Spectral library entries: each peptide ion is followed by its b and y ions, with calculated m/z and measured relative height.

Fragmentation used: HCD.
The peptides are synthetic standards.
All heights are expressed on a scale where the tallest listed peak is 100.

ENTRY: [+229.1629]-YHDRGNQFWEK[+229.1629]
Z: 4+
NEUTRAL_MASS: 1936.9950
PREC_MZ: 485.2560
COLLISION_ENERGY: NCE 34
M/Z	Relative intensity %	Annotation
265.65	1	b2^2+
324.83	2	b6^3+
346.20	1	y3^2+
367.52	9	b7^3+
376.28	45	y1
393.23	2	b1
401.21	2	b4^2+
429.72	1	b5^2+
478.57	4	b9^3+
486.75	24	b6^2+
505.32	70	y2
550.78	100	b7^2+
624.31	41	b8^2+
645.32	3	b3
691.40	22	y3
717.35	6	b9^2+

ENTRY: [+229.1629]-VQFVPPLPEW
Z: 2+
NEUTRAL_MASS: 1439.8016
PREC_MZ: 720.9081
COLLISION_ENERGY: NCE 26
M/Z	Relative intensity %	Annotation
205.10	3	y1
334.14	2	y2
431.19	58	y3
457.30	2	b2
604.37	12	b3
703.43	100	b4
738.38	43	y6
800.49	3	b5
1010.62	81	b7
1236.72	5	b9

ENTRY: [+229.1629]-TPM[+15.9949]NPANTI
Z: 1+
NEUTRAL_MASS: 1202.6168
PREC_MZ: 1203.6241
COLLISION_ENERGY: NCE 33
M/Z	Relative intensity %	Annotation
331.22	100	b1
347.19	3	y3
515.28	54	y5
575.31	20	b3
629.33	8	y6
689.35	59	b4
786.40	4	b5
857.44	16	b6
873.41	39	y8
971.48	17	b7
1072.53	12	b8

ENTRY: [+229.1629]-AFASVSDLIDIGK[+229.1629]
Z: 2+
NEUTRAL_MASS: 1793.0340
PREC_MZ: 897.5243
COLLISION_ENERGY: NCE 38
M/Z	Relative intensity %	Annotation
301.21	74	b1
376.28	42	y1
433.30	79	y2
448.28	61	b2
519.31	49	b3
546.38	100	y3
606.34	58	b4
661.41	48	y4
705.41	27	b5
774.49	19	y5
792.45	13	b6
887.58	33	y6
907.47	78	b7
1002.60	10	y7
1020.56	31	b8
1089.64	24	y8
1133.64	13	b9
1188.70	8	y9
1248.67	37	b10
1275.74	12	y10
1346.77	7	y11
1361.75	7	b11
1493.84	6	y12

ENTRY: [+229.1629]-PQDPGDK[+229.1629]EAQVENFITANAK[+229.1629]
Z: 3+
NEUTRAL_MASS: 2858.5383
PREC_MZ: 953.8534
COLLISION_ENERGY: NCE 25
M/Z	Relative intensity %	Annotation
376.28	11	y1
447.31	5	y2
455.28	2	b2
561.36	6	y3
570.31	84	b3
632.39	7	y4
663.36	5	b8^2+
698.88	7	b9^2+
733.44	18	y5
762.91	11	b10^2+
812.44	17	b11^2+
839.41	17	b6
846.52	9	y6
876.96	18	b12^2+
993.59	5	y7
1007.52	16	b14^2+
1011.08	27	y14^2+
1064.06	22	b15^2+
1107.64	8	y8
1114.58	10	b16^2+
1145.63	100	y17^2+
1150.10	4	b17^2+
1207.12	5	b18^2+
1236.68	6	y9
1242.64	5	b19^2+
1335.75	4	y10

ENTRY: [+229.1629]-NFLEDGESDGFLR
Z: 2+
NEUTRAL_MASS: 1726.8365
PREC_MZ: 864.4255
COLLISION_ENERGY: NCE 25
M/Z	Relative intensity %	Annotation
175.12	19	y1
288.20	2	y2
344.21	20	b1
435.27	1	y3
491.28	16	b2
492.29	100	y4
604.37	15	b3
607.32	2	y5
694.35	15	y6
733.41	18	b4
823.39	1	y7
848.44	79	b5
880.42	71	y8
905.46	3	b6
995.44	13	y9
1034.50	15	b7
1121.53	3	b8
1124.49	10	y10
1236.56	50	b9
1237.57	26	y11
1293.58	5	b10
1384.64	10	y12
1440.65	6	b11
1553.73	6	b12